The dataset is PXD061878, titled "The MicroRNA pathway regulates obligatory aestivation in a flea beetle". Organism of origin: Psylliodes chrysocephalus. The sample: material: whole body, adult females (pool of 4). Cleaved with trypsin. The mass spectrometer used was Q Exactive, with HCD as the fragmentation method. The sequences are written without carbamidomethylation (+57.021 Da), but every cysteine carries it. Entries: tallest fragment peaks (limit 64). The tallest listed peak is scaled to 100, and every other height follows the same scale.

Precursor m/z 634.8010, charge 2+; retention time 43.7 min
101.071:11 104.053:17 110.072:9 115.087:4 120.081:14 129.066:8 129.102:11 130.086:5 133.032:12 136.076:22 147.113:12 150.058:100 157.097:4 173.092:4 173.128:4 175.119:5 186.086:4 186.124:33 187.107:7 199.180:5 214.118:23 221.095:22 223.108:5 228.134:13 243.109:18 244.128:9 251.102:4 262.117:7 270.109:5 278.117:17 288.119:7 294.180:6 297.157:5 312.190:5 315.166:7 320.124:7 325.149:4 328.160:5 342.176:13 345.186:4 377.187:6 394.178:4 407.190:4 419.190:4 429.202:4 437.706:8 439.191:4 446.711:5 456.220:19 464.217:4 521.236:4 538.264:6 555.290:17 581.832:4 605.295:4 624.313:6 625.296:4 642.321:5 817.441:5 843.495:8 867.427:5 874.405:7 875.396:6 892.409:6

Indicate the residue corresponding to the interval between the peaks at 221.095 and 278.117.
The spacing comes out at 57.022. That corresponds to glycine (G), residue mass 57.021.

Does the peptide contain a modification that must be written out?
The answer is no.

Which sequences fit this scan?
- NVNQVSYSVGAM | 99%

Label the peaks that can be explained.
101.071	immonium Q
104.053	immonium M
129.066	int(GA)
129.102	int(VG-CO)
136.076	immonium Y
150.058	y1
157.097	int(VG)
186.124	a2
187.107	int(VS)
214.118	b2
221.095	y2
223.108	int(SY-CO)
228.134	int(QV)
243.109	int(NQ)
244.128	int(SVG)
251.102	int(SY)
278.117	y3
297.157	int(QVS-H2O)
315.166	int(QVS)
328.160	b3
342.176	int(VNQ)
377.187	y4
407.190	int(YSVG)
439.191	b4-NH3
456.220	b4
464.217	y5
538.264	b5-NH3
555.290	b5
624.313	b6-H2O
625.296	b6-NH3
642.321	b6
874.405	b8-H2O
875.396	b8-NH3
892.409	b8

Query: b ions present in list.
b2, b3, b4, b5, b6 and b8.

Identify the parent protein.
Myosin heavy chain, muscle (PSYICH_LOCUS1747, A0A9P0CBR1), residues 415 to 426.

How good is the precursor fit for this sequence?
m/z (calc) = 634.8006; error = +0.6 ppm.